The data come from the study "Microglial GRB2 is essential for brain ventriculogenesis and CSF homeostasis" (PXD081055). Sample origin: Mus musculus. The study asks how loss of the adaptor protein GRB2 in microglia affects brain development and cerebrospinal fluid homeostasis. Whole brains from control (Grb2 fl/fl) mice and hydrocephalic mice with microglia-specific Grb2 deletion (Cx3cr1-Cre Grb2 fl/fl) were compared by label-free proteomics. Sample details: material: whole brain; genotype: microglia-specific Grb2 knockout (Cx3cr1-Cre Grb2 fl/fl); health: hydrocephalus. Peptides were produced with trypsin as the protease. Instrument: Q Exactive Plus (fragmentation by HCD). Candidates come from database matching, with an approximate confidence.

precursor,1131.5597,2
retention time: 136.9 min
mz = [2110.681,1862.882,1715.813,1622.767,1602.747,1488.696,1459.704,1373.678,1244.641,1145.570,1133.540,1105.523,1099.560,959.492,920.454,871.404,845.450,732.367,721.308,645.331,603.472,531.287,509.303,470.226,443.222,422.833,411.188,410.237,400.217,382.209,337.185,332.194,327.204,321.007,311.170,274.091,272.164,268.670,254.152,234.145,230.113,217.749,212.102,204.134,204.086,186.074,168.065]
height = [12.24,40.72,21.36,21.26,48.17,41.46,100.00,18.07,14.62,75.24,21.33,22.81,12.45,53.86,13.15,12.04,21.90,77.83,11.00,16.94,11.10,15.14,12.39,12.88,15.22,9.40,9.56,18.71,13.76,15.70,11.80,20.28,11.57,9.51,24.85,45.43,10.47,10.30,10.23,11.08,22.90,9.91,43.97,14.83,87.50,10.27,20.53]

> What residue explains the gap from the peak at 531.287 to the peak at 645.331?
Gap: 114.044 | Match: asparagine (N) | Residue mass: 114.043

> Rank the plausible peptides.
GATVAFLNDEVWNLSNAQQGK, probability 99%

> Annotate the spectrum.
204.134 y2 | 212.102 b3-H2O | 230.113 b3 | 311.170 b4-H2O | 332.194 y3 | 382.209 b5-H2O | 400.217 b5 | 443.222 y4-NH3 | 531.287 y5 | 645.331 y6 | 732.367 y7 | 845.450 y8 | 959.492 y9 | 1099.560 b11-H2O | 1145.570 y10 | 1244.641 y11 | 1373.678 y12 | 1488.696 y13 | 1602.747 y14 | 1715.813 y15 | 1862.882 y16

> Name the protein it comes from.
Quinone oxidoreductase-like protein 1 (Cryzl1, Q921W4), residues 278 to 298.

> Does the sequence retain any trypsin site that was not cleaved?
No missed cleavages.

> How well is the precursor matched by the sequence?
Taking 1131.5611 as the calculated m/z, the error equals -1.2 ppm.

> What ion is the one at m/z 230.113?
At m/z 230.113: b3, corresponding to the first 3 residues (GAT), charge 1+.